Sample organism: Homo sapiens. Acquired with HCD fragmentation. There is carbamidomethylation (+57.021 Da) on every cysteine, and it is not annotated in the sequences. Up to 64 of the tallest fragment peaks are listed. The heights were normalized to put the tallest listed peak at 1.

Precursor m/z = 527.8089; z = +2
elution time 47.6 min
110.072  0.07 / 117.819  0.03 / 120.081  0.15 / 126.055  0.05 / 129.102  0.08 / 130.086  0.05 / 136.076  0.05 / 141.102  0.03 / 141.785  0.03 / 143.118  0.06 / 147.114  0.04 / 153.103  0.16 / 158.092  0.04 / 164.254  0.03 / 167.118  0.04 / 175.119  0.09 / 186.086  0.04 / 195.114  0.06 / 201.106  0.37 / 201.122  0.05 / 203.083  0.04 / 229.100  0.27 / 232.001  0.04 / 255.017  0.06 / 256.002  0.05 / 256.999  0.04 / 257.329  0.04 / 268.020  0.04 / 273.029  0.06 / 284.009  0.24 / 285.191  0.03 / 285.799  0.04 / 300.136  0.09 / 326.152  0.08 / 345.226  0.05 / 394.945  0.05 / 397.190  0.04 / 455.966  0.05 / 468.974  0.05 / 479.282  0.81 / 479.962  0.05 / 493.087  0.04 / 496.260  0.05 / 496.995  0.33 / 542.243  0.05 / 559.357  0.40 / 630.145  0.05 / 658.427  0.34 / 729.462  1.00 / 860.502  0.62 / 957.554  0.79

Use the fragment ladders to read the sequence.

Since the precursor at m/z 527.8089 has charge 2+, its neutral mass is 1053.603 Da.

y ions: C-terminus first, starting mass water plus a proton (19.018):
y1 175.119: +156.101 = R
y3 345.226: +170.107 = tentatively A + V, or G + L/I, order unknown
y5 559.357: +214.131 = tentatively L/I + T, order unknown
y6 658.427: +99.070 = V
y7 729.462: +71.035 = A
y8 860.502: +131.040 = M
y9 957.554: +97.052 = P
How far from the last y ion to MH+? 97.06 = P

We read the b series from the N-terminus, starting from a proton (1.007):
b2 195.114: +194.107 = a gap consistent with P + P
b3 326.152: +131.038 = M
b4 397.190: +71.038 = A
b5 496.260: +99.070 = V

Sequence with mass gaps: PPMAV[gap 214.131][gap 170.107]R.

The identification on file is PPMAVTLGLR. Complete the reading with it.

- TL: calculated 214.132, observed 214.131
- GL: calculated 170.106, observed 170.107
Its calculated mass is 1053.600 Da, and the precursor gives 1053.603.

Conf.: high
Peak identities: y7 = 729.462 | y9²⁺ = 479.282 | y9 = 957.554 | y8 = 860.502 | y5 = 559.357 | internal PM-CO = 201.106 | y6 = 658.427 | internal PM = 229.100 | internal PMA = 300.136 | y1 = 175.119 | b3 = 326.152 | b2 = 195.114 | y3 = 345.226 | internal VT = 201.122 | b5 = 496.260 | b4 = 397.190 | a2 = 167.118 | internal MA = 203.083 | y1-NH3 = 158.092